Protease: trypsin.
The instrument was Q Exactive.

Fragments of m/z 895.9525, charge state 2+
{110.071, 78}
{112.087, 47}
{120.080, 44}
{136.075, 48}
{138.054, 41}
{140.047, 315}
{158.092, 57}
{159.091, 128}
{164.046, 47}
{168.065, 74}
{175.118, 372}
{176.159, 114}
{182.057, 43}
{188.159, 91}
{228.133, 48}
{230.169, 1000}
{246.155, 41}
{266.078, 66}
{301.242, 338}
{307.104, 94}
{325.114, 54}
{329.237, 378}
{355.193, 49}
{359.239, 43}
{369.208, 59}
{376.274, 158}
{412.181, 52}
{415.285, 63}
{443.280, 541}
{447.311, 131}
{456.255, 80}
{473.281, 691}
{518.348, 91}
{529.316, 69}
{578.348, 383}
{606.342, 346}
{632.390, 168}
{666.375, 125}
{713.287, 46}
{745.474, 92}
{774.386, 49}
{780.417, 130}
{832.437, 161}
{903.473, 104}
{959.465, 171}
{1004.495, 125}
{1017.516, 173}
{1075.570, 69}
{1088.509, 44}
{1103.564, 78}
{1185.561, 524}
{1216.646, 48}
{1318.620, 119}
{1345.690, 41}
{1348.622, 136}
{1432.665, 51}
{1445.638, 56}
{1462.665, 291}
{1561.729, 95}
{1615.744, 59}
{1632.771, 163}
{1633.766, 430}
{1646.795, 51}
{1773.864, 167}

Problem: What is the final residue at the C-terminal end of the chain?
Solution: It is arginine (R).

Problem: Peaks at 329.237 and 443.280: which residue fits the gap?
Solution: Gap of 114.043 observed, consistent with residue mass 114.043 for asparagine (N).

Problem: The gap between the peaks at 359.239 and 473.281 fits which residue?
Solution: Between the peaks lies a gap of 114.042, matching asparagine (N), for which the residue mass is 114.043.

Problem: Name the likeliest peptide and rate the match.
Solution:
1. [TMT6plex]-VNYPEANWDNLAR: firm, 99%

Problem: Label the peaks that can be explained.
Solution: 112.087 is imm(R-NH3); 136.075 is imm(Y); 158.092 is y1-NH3; 159.091 is imm(W); 175.118 is y1; 228.133 is int NL; 230.169 is whole tag; 246.155 is y2; 301.242 is a1; 329.237 is b1; 359.239 is y3; 412.181 is int PEAN; 415.285 is a2; 443.280 is b2; 456.255 is y4-NH3; 473.281 is y4; 578.348 is a3; 606.342 is b3; 713.287 is int PEANWD; 774.386 is y6; 832.437 is b5; 903.473 is b6; 959.465 is y8; 1017.516 is b7; 1088.509 is y9; 1185.561 is y10; 1318.620 is b9; 1348.622 is y11; 1432.665 is b10; 1445.638 is y12-NH3; 1462.665 is y12

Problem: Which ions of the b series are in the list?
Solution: b1, b2, b3, b5, b6, b7, b9 and b10.

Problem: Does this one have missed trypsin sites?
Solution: None present.

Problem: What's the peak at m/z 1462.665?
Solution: m/z 1462.665: y12, the last 12 residues (NYPEANWDNLAR), charge 1+.

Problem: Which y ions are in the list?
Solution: y1, y2, y3, y4, y6, y8, y9, y10, y11 and y12.